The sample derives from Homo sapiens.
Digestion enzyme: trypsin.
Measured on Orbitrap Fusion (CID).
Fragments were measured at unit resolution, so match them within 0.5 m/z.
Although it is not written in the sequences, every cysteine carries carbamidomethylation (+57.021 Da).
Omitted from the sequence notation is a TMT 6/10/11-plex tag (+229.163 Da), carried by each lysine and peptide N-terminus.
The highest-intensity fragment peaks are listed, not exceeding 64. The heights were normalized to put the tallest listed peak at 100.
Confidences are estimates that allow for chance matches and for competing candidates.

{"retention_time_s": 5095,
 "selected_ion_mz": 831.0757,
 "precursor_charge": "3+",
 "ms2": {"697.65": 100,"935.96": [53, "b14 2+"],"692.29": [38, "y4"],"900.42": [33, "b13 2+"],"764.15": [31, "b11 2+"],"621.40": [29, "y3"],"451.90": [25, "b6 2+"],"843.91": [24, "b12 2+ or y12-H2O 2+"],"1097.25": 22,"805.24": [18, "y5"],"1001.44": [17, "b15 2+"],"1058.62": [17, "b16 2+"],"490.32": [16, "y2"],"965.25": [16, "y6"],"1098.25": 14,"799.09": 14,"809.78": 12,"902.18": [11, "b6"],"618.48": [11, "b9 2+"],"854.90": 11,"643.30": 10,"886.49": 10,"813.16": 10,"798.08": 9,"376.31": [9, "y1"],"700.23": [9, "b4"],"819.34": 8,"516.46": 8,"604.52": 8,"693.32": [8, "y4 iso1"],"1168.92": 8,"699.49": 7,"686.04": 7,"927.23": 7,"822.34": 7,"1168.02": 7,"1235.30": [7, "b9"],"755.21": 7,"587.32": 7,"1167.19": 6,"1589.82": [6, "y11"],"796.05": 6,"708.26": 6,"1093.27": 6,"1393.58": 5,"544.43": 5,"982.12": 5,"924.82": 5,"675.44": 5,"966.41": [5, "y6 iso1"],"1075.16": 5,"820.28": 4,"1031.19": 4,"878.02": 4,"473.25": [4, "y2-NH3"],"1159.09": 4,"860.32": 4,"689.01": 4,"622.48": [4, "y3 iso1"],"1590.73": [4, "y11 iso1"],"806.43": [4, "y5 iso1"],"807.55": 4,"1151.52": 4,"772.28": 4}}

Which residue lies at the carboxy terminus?
Lysine, written K.

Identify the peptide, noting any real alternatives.
RGEQSDEGFYQCLAMNK - very strong, 99%